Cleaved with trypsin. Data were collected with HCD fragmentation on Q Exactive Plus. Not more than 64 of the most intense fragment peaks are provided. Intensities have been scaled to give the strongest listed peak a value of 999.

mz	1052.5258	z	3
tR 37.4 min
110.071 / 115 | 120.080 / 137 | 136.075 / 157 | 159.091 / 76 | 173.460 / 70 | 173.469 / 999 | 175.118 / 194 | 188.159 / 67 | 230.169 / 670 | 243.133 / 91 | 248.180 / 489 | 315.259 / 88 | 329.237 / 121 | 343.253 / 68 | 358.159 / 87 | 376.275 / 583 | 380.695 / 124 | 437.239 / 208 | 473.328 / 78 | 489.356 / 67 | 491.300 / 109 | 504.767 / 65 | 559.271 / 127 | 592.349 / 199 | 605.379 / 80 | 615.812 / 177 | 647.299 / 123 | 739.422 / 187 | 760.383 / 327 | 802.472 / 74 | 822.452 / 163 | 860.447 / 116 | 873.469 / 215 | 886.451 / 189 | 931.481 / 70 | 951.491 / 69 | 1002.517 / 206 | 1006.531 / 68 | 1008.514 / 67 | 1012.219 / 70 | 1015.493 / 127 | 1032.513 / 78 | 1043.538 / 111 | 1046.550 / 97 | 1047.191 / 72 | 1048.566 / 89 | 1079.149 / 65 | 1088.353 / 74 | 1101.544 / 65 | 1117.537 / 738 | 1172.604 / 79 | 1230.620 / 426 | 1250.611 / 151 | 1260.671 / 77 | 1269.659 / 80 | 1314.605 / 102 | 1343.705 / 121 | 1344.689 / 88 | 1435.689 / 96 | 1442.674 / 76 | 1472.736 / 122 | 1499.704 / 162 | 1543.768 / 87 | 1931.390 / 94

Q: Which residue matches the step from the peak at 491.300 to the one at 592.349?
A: The interval measures 101.049 and matches threonine (T), residue mass 101.048.

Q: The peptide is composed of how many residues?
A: Its length is 23 residues.

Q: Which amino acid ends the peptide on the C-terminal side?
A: Lysine, i.e. K.

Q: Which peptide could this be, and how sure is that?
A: [TMT6plex]-EC[Carbamidomethyl]QLLEDLIEAIGQGNQEM[Oxidation]FTDK[TMT6plex], confident

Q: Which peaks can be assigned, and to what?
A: 1117.537 (b7), 230.169 (whole tag), 376.275 (y1), 1230.620 (b8), 760.383 (b4), 873.469 (b5), 1002.517 (b6), 592.349 (y3), 886.451 (y5), 739.422 (y4), 822.452 (y5-CH4SO), 1499.704 (y11), 1250.611 (y9-CH4SO), 120.080 (Imm-F), 1015.493 (y6), 647.299 (b3), 1472.736 (b10), 1343.705 (b9), 491.300 (y2), 1314.605 (y9), 1435.689 (y11-CH4SO), 243.133 (internal LE), 358.159 (internal LED), 1543.768 (b11), 1442.674 (y10), 951.491 (y6-CH4SO)

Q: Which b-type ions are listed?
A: b3, b4, b5, b6, b7, b8, b9, b10 and b11.

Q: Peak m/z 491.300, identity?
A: The annotation at m/z 491.300 is y2, which stands for the last 2 residues (DK), charge 1+.

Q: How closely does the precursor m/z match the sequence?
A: By calculation the m/z is 1052.5262, which means an error of -0.4 ppm.

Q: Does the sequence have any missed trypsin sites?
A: Missed cleavages: none.